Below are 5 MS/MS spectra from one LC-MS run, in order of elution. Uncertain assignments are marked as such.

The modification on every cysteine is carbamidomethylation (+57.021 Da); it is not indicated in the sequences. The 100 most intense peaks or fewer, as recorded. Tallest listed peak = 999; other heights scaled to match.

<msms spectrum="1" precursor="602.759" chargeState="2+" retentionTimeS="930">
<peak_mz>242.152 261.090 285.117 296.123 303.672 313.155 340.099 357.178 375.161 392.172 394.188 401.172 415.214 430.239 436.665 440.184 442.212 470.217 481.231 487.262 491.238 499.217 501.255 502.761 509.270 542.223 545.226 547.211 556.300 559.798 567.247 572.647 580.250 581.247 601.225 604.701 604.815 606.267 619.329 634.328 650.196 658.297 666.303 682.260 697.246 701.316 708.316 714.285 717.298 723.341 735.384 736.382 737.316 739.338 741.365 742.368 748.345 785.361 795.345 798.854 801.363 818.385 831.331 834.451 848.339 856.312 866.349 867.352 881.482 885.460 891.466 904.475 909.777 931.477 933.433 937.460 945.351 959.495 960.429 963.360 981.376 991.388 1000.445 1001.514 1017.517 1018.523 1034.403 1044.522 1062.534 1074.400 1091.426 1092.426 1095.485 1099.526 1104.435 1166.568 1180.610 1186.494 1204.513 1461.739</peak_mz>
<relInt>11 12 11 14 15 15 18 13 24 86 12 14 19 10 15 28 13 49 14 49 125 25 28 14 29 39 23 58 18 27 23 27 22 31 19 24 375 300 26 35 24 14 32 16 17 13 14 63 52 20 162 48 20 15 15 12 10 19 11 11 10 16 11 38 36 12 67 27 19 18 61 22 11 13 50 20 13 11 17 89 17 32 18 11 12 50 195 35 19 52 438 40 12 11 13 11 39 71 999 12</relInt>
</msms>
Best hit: LGAD[-18.0106]MEDVCGR - tentative / LGADME[-18.0106]DVCGR - tentative
Observed mass: 1203.503 Da
Fragment matches for the first candidate:
| m/z | ion |
|---|---|
| 242.152 | b(3) |
| 392.172 | y(3) |
| 491.238 | y(4) |
| 606.267 | y(5) |
| 714.285 | b(7) |
| 717.298 | y(6)-H2O |
| 848.339 | y(7)-H2O |
| 866.349 | y(7) |
| 867.352 | y(7) iso1 |
| 945.351 | y(8)-H2O |
| 963.360 | y(8) |
| 1034.403 | y(9) |
| 1074.400 | y(10)-NH3 |
| 1091.426 | y(10) |
| 1092.426 | y(10) iso1 |
| 1204.513 | prec |

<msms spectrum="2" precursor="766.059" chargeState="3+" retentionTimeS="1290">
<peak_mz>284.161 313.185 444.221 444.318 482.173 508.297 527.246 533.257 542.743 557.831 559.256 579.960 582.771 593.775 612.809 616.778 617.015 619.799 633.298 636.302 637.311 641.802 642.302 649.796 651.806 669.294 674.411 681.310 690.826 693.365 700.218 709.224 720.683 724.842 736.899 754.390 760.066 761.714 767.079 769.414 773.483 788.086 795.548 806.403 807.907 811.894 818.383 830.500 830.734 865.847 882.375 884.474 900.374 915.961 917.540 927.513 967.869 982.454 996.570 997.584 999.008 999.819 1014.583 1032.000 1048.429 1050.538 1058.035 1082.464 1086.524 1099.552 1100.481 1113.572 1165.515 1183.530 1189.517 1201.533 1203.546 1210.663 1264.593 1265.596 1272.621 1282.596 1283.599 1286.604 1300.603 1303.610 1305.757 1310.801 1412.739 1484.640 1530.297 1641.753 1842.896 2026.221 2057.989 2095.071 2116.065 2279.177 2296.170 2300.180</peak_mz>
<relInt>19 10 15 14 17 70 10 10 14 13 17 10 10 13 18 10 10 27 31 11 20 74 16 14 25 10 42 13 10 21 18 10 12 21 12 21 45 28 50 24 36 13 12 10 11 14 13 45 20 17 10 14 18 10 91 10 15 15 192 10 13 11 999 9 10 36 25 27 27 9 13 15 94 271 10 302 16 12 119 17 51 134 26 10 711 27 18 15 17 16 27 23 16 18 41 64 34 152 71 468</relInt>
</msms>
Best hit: VTTVASHTSDSD[-18.0106]VPSGVTEVVVK - speculative
Observed mass: 2295.155 Da
Fragment matches:
| m/z | ion |
|---|---|
| 284.161 | b(3)-H2O |
| 444.318 | y(4) |
| 641.802 | b(13)^2 |
| 642.302 | b(13)^2 iso1 |
| 674.411 | y(6) |
| 681.310 | b(14)-H2O^2 |
| 724.842 | b(15)-H2O^2 |
| 760.066 | prec-H2O^3 |
| 773.483 | y(7) |
| 811.894 | b(17)^2 |
| 830.500 | y(8) |
| 917.540 | y(9) |
| 996.570 | y(10)-H2O |
| 1014.583 | y(10) |
| 1086.524 | b(11) |
| 1165.515 | b(12)-H2O |
| 1183.530 | b(12) |
| 1210.663 | y(12) |
| 1264.593 | b(13)-H2O |
| 1265.596 | b(13)-H2O iso1 |
| 1282.596 | b(13) |
| 1283.599 | b(13) iso1 |
| 1412.739 | y(14) |
| 2296.170 | prec |

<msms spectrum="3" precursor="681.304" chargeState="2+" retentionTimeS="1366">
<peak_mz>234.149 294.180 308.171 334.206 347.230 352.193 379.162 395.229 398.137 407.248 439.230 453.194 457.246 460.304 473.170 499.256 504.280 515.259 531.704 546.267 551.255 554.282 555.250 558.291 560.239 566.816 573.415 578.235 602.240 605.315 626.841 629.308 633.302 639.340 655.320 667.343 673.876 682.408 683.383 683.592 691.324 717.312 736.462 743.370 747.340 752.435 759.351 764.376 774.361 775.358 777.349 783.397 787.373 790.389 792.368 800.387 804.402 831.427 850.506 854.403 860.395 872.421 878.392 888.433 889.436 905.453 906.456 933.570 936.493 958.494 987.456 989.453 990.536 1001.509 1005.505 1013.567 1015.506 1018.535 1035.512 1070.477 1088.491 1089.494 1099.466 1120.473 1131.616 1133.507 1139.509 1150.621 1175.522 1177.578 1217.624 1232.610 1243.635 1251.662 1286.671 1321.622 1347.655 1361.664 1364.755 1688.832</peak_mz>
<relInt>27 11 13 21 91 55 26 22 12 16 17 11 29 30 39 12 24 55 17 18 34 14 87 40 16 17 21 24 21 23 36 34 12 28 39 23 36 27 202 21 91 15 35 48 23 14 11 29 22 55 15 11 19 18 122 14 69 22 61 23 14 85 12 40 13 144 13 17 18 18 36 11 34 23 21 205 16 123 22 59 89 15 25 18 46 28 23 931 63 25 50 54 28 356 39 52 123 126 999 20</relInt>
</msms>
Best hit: WSTDEANTYFK - good
Calculated monoisotopic mass: 1360.5935 Da; Bonds covered: 8 of 10; Observed mass: 1360.593 Da; Termini: one end was not made by the enzyme
Fragment matches:
| m/z | ion |
|---|---|
| 294.180 | y(2) |
| 457.246 | y(3) |
| 558.291 | y(4) |
| 655.320 | y(5)-NH3 |
| 743.370 | y(6) |
| 854.403 | y(7)-H2O |
| 872.421 | y(7) |
| 987.456 | y(8) |
| 1070.477 | y(9)-H2O |
| 1088.491 | y(9) |
| 1089.494 | y(9) iso1 |
| 1175.522 | y(10) |

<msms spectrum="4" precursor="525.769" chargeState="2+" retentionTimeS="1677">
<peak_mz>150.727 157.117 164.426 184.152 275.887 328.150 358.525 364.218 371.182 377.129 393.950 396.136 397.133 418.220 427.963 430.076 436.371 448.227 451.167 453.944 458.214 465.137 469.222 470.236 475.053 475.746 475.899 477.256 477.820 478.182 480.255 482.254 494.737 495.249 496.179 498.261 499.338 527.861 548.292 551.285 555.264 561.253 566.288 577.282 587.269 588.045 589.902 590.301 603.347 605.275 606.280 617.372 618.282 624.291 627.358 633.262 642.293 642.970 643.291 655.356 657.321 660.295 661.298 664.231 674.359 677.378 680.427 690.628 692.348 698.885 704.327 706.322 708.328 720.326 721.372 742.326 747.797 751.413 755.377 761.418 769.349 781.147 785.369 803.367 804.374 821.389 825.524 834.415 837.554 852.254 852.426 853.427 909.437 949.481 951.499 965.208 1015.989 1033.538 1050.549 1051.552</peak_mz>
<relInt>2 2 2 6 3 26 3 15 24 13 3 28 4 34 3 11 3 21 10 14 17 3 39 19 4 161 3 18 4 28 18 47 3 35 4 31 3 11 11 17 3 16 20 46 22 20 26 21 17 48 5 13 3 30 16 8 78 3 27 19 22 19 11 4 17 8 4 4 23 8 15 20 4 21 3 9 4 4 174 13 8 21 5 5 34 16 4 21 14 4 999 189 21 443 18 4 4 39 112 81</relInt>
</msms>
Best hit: TPPICSFTK - firm
Calculated monoisotopic mass: 1049.5216 Da; Bonds covered: 6 of 8; Observed mass: 1049.523 Da; Termini: one end was not made by the enzyme
Fragment matches:
| m/z | ion |
|---|---|
| 482.254 | y(4) |
| 605.275 | int PICSF |
| 606.280 | int PICSF iso1 |
| 624.291 | y(5)-H2O |
| 642.293 | y(5) |
| 643.291 | y(5) iso1 |
| 706.322 | int PICSFT |
| 755.377 | y(6) |
| 785.369 | b(7)-H2O |
| 803.367 | b(7) |
| 834.415 | y(7)-H2O |
| 852.426 | y(7) |
| 853.427 | y(7) iso1 |
| 949.481 | y(8) |

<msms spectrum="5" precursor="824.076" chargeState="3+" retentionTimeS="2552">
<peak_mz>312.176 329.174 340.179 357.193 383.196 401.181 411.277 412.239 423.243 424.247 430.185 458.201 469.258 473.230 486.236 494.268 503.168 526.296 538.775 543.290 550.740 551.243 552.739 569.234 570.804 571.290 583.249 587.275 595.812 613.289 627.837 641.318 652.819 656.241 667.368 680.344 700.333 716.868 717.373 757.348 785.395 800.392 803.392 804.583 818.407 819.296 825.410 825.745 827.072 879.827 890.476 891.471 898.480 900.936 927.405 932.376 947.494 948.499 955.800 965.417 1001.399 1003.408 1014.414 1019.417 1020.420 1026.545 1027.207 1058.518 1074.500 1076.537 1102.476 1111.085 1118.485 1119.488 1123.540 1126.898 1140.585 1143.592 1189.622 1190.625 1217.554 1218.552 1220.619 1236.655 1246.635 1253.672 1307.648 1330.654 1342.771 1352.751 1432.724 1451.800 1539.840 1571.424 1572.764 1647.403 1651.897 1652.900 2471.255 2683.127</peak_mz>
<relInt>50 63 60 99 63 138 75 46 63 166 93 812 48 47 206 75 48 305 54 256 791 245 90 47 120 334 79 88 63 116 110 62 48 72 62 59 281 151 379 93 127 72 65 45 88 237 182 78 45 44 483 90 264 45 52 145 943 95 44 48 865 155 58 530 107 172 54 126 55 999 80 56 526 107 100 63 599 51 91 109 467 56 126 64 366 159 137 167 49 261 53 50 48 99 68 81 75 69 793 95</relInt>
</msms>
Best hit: no confident match
Observed mass: 2469.206 Da

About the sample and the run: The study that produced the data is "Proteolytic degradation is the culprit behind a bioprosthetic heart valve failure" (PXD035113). The analysed material came from Homo sapiens. The study asks which factors drive structural valve deterioration of bioprosthetic heart valves fixed with ethylene glycol diglycidyl ether (EGDE) instead of glutaraldehyde. Proteomes of EGDE-treated bioprosthetic valves explanted because of structural valve deterioration were compared with native aortic valves excised for calcific aortic valve disease. Peptides were generated by digestion with trypsin. Acquisition was done on maXis.